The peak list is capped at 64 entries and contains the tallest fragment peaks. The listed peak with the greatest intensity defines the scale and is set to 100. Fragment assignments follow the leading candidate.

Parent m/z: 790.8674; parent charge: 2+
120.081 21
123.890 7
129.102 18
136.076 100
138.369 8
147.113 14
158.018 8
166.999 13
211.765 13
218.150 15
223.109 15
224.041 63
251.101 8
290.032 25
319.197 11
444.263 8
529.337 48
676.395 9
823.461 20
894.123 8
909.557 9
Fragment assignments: y1 +K (147.11); y2 +A (218.15); y3 +T (319.20); y5 +PI (529.34); y6 +F (676.40); y7 +F (823.46); b2 +YS (251.10); y1-H2O (129.10); a2 (223.11); Imm-F (120.08); Imm-Y (136.08)
First choice: YSDDNYFFPITAK (0.99)
PTMs: none; Molecular formula: C75H101N15O23; Monoisotopic mass: 1579.7195 Da; Error: +0.5 ppm; Backbone bonds with an ion: 7 of 12; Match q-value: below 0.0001; Protein: SPbeta prophage-derived uncharacterized protein YopQ (yopQ, O34448); Location: 121-133; Order not shown by the fragments: Y1-S2, D3-Y6, P9-I10

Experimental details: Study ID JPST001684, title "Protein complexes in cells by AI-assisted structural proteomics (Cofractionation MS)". This one is from Bacillus subtilis subsp. subtilis str. 168. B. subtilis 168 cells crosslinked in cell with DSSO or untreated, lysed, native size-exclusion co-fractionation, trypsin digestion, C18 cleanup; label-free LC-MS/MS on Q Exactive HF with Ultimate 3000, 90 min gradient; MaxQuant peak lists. The sample: strain: 168. The digestion used trypsin.